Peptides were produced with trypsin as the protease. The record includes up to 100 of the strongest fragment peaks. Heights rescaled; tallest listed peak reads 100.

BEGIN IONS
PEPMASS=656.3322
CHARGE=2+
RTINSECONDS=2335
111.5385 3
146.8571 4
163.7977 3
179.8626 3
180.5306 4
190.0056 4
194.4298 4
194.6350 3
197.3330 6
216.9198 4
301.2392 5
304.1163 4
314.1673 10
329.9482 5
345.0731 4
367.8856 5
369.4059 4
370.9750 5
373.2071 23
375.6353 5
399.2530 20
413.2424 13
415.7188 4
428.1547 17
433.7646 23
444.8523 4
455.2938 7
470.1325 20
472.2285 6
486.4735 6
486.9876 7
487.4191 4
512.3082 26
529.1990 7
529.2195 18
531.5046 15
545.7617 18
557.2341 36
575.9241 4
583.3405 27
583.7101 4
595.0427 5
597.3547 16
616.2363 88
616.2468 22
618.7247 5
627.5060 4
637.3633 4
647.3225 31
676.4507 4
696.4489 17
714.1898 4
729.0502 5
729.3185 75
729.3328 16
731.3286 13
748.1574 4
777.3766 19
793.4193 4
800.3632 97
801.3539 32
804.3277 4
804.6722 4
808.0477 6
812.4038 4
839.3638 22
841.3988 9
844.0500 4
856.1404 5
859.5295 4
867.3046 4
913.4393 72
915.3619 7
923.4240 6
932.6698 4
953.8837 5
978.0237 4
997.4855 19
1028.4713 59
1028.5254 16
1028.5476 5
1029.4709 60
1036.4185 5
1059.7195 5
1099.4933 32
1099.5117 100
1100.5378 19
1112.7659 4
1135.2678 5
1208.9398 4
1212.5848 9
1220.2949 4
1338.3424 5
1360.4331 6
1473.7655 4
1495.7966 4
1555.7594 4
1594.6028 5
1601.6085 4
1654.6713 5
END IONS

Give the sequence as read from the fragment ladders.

The 2+ precursor ion, m/z 656.3322, has neutral mass 1310.650 Da.

y ladder (C-terminus first), start = water + proton (19.018):
y? 373.2071: +354.1893 = an unread stretch
y? 616.2363: +243.0292 = Y(+79.97)
y? 729.3185: +113.0822 = L/I
y? 800.3632: +71.0447 = A
y? 913.4393: +113.0761 = L/I
y? 1028.4713: +115.0320 = D
y? 1099.5117: +71.0404 = A
y? 1212.5848: +113.0731 = L/I
Remainder from the last y ion to MH+: 99.07 = V

b ladder from the N-terminus, baseline proton = 1.007:
b? 512.3082: +511.3009 = an unread stretch
b? 583.3405: +71.0323 = A

Sequence with mass gaps: VLADLALY(ph)<354.1893>. L is written for L/I.

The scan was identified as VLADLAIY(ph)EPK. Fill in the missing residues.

354.1893: EPK, 354.190 by calculation
Calculated mass 1310.652 Da; observed 1310.650 Da.

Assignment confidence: 0.99
Peak annotations:
ion	m/z
y3	373.2071
y4	616.2363
y5	729.3185
y6	800.3632
y7	913.4393
y8	1028.4713
y9	1099.5117
y10	1212.5848
b5	512.3082
b6	583.3405
prec-18^2	647.3225
int(AIY(ph))	428.1547
int(Y(ph)EP)	470.1325
y8 13C	1029.4709